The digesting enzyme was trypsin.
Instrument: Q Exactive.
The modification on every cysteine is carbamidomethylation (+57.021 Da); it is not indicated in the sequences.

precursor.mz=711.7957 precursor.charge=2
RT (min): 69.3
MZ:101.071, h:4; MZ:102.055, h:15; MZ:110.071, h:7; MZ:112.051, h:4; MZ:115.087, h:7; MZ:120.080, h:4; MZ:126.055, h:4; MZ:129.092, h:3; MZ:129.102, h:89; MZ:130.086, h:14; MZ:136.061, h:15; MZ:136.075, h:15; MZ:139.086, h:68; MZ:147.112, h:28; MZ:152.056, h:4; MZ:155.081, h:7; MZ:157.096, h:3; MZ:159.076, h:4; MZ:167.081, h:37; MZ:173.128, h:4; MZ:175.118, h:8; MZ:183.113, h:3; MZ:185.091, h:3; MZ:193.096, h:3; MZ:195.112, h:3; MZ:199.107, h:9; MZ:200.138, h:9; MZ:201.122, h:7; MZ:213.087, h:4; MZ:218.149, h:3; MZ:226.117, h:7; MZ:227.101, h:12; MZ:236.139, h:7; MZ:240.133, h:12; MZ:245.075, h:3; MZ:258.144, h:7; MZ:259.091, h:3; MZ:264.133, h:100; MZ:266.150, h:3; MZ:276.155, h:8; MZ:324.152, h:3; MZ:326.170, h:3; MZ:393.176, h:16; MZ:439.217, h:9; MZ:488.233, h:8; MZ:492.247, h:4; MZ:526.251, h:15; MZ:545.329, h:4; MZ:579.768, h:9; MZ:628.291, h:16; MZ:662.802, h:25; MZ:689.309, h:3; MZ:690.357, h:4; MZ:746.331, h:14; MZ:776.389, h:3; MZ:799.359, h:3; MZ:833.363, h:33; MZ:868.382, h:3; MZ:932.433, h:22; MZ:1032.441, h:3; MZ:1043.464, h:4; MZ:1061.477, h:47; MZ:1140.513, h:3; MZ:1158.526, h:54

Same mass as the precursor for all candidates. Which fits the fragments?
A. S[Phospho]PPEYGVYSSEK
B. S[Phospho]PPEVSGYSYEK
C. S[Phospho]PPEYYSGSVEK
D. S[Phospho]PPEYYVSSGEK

S[Phospho]PPEVSGYSYEK, choice B. b and y ion matches: 7 for A, 12 for B, 7 for C and 7 for D.

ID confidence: 0.99
Fragment ions:
- 102.055: imm(E)
- 129.102: y1-18
- 130.086: y1-17
- 136.075: imm(Y)
- 147.112: y1
- 167.081: b2-98
- 195.112: int. PP
- 199.107: int. PE-28
- 227.101: int. PE
- 258.144: y2-18
- 264.133: b3-98
- 276.155: y2
- 324.152: int. PPE
- 326.170: int. PEV
- 393.176: b4-98
- 439.217: y3
- 492.247: b5-98
- 526.251: y4
- 579.768: y10^2+
- 628.291: y11^2+
- 662.802: parent-98^2+
- 689.309: y5
- 746.331: y6
- 799.359: b8-98
- 833.363: y7
- 932.433: y8
- 1043.464: y9-18
- 1061.477: y9
- 1140.513: y10-18
- 1158.526: y10